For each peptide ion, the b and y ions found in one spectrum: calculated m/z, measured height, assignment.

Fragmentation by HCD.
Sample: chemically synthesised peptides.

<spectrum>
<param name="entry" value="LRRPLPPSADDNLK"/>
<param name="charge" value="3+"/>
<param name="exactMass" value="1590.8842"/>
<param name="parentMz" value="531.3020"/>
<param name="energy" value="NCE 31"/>
<x>147.113 260.197 374.240 478.738 489.267 552.320 609.833 666.855 723.397 859.416</x>
<rel_int>0.29 0.06 0.12 0.12 0.06 0.35 0.76 1.00 0.24 0.06</rel_int>
<annotation>"y1" "y2" "y3" "y9++" "y4" "b10++" "b11++" "b12++" "b13++" "y8"</annotation>
</spectrum>

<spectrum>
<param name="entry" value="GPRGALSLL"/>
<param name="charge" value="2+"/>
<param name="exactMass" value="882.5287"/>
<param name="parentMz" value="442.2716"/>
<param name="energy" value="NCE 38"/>
<x>132.102 155.081 245.186 311.183 320.182 368.204 439.241 552.325 639.357 752.441</x>
<rel_int>0.53 0.02 0.18 0.18 0.01 0.03 0.16 0.26 1.00 0.19</rel_int>
<annotation>"y1" "b2" "y2" "b3" "b7++" "b4" "b5" "b6" "b7" "b8"</annotation>
</spectrum>

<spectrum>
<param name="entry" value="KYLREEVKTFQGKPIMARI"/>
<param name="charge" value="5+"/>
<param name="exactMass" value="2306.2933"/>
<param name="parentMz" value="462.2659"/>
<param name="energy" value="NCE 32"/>
<x>132.102 245.644 288.203 350.712 359.240 387.558 410.222 414.760 432.243 443.271 459.756 463.939 490.281 493.937 496.962 507.300 523.803 536.635 568.986 574.327 580.834 582.991 603.365 631.358 647.861 650.361 690.393 695.405 700.417 740.401 804.449 819.436 885.534 918.504</x>
<rel_int>0.05 0.02 0.02 0.30 0.32 0.02 0.01 0.02 0.01 0.03 0.05 0.02 1.00 0.01 0.01 0.08 0.03 0.04 0.02 0.02 0.09 0.02 0.20 0.08 0.03 0.02 0.02 0.03 0.45 0.16 0.02 0.02 0.03 0.09</rel_int>
<annotation>"y1" "y4++" "y2" "y6++" "y3" "y10+++" "b6++" "y7++" "b10+++" "y8++" "b7++" "y12+++" "y4" "b12+++" "y13+++" "y9++" "b8++" "b13+++" "b14+++" "b9++" "y10++" "y15+++" "y5" "y11++" "b10++" "b16+++" "b5" "y12++" "y6" "b12++" "b13++" "b6" "y8" "b7"</annotation>
</spectrum>